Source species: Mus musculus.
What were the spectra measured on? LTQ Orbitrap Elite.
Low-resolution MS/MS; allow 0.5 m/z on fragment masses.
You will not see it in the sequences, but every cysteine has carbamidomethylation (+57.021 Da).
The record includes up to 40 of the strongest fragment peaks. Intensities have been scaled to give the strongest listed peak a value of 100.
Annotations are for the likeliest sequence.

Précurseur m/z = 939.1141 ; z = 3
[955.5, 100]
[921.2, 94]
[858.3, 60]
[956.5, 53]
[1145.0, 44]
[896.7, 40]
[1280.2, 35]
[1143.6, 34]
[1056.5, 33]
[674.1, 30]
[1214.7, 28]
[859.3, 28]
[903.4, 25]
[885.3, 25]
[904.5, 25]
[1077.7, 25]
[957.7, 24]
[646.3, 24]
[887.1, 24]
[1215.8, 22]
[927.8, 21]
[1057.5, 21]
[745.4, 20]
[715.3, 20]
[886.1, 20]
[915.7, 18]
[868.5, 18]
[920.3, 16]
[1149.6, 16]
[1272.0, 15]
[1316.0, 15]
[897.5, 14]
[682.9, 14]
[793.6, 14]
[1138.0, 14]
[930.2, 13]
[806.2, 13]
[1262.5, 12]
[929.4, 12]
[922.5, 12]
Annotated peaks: -
First choice: no confident match
Observed mass: 2814.320 Da